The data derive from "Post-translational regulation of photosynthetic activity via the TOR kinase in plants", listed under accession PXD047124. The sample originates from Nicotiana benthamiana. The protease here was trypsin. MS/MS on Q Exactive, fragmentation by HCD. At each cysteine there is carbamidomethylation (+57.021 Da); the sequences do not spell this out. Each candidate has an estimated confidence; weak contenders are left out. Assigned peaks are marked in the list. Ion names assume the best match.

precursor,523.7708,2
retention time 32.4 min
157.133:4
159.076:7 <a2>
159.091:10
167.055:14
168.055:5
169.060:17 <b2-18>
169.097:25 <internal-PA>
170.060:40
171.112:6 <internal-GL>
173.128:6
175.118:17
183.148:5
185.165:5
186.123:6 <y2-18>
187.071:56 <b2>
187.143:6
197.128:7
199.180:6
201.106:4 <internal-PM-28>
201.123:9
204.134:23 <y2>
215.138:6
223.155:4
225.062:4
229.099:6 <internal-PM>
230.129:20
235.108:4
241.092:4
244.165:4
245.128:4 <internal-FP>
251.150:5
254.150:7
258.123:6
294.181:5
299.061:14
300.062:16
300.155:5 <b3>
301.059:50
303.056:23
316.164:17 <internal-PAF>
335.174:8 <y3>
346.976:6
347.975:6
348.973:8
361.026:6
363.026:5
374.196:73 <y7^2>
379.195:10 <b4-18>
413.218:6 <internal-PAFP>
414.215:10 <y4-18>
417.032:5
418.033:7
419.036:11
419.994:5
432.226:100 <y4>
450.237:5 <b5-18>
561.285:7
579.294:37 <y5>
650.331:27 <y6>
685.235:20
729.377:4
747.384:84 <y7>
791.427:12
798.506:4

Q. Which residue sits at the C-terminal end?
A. It is lysine (K).

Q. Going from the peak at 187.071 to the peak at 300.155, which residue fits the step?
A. The gap comes to 113.084. The residue that fits is leucine or isoleucine (L/I), residue mass 113.084.

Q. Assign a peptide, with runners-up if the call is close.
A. EGLPAFPMGK
Certainty: confident

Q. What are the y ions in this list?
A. y2, y3, y4, y5, y6 and y7.

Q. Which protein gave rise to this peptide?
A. Ketol-acid reductoisomerase, chloroplastic (LOC104217500, A0A1U7VIA4, Nicotiana sylvestris), residues 423 to 432 (not unique: other genes encoding it, 4).